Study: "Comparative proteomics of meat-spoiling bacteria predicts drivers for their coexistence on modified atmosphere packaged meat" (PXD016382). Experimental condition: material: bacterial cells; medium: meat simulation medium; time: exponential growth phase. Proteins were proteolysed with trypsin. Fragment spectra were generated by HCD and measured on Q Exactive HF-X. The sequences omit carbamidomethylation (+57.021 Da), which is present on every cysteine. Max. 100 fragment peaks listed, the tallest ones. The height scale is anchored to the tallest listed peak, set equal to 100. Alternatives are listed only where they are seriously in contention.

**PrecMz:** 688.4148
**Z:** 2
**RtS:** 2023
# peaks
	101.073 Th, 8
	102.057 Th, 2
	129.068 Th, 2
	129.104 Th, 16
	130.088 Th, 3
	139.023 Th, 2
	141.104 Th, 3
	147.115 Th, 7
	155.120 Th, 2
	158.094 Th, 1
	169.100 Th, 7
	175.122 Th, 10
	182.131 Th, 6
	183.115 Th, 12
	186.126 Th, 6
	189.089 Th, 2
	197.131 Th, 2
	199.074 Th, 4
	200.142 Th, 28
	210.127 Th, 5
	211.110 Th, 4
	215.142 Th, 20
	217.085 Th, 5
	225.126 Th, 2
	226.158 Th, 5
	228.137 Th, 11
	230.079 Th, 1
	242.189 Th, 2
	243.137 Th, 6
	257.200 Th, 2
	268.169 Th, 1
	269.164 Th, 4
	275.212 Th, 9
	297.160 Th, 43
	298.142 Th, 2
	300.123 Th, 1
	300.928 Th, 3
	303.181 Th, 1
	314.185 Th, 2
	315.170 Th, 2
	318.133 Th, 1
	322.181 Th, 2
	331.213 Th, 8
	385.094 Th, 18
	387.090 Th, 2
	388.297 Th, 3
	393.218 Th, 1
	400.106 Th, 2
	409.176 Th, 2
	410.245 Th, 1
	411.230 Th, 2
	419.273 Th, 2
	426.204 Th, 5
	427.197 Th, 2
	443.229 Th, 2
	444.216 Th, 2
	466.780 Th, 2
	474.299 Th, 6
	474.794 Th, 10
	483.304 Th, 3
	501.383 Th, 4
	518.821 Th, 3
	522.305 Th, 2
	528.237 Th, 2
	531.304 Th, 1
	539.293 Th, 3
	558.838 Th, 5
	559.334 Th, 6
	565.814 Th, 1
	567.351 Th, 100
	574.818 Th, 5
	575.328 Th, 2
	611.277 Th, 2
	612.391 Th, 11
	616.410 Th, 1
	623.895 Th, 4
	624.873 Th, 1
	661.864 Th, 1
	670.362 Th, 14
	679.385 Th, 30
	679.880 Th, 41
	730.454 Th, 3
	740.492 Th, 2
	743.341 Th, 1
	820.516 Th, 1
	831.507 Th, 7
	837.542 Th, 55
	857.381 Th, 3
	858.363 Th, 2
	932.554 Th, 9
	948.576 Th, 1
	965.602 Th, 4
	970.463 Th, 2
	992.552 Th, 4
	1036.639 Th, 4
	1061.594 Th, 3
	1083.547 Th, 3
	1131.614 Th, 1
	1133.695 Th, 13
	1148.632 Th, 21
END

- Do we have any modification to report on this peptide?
  None to report.

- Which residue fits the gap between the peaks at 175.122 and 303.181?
  The separation is 128.059, consistent with glutamine (Q) at residue mass 128.059.

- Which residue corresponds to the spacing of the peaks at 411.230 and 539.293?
  The distance between the peaks is 128.063, which fits the residue mass of glutamine (Q), 128.059.

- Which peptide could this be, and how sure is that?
  EIPAQPKPVIQR
Assignment confidence: secure, 99%

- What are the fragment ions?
  101.073 imm Q, 102.057 a1, 141.104 int PA-CO, 158.094 y1-NH3, 169.100 int PA, 175.122 y1, 197.131 int PV, 215.142 a2, 225.126 b2-H2O, 226.158 int PK, 243.137 b2, 297.160 int PAQ, 303.181 y2, 322.181 b3-H2O, 393.218 b4-H2O, 410.245 int IPAQ, 411.230 b4, 419.273 y7 2+, 474.794 y8-NH3 2+, 483.304 y8 2+, 518.821 y9 2+, 539.293 b5, 558.838 y10-NH3 2+, 567.351 y10 2+, 612.391 y5, 623.895 y11 2+, 740.492 y6, 820.516 y7-NH3, 837.542 y7, 948.576 y8-NH3, 965.602 y8, 1036.639 y9, 1133.695 y10
Probable co-eluting peptide: QVSETTNDLLKK, 2+, precursor 688.39. Ions: 147.115 y1, 228.137 b2, 275.212 y2, 315.170 b3, 388.297 y3, 444.216 b4, 501.383 y4, 616.410 y5, 730.454 y6, 831.507 y7, 932.554 y8, 1061.594 y9, 1148.632 y10